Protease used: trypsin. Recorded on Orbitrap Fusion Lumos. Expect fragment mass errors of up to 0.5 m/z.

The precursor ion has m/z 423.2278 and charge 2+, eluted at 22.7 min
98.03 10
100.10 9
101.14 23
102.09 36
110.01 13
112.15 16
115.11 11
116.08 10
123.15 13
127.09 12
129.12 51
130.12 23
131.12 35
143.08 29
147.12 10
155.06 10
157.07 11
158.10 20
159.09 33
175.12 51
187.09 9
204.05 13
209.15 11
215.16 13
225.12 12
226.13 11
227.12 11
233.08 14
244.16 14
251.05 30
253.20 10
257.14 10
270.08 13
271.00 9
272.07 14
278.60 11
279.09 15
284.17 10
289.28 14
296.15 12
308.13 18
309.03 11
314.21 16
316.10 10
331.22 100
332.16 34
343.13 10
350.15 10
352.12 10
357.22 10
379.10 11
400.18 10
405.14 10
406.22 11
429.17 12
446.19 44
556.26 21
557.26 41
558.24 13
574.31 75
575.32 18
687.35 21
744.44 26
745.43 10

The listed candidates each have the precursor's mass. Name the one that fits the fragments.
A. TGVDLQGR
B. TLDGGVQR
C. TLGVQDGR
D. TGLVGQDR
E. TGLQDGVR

TGLQDGVR (E). b and y ions with a match: 4 for A, 4 for B, 6 for C, 7 for D and 9 for E.

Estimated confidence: 99%
Explained peaks:
| m/z | ion |
|---|---|
| 131.12 | a2 |
| 157.07 | y1-H2O |
| 158.10 | y1-NH3 |
| 159.09 | b2 |
| 175.12 | y1 |
| 244.16 | a3 |
| 257.14 | y2-NH3 |
| 272.07 | b3 |
| 314.21 | y3-NH3 |
| 331.22 | y3 |
| 400.18 | b4 |
| 429.17 | y4-NH3 |
| 446.19 | y4 |
| 556.26 | y5-H2O |
| 557.26 | y5-NH3 |
| 558.24 | y5-NH3 13C |
| 574.31 | y5 |
| 575.32 | y5 13C |
| 687.35 | y6 |
| 744.44 | y7 |
| 745.43 | y7 13C |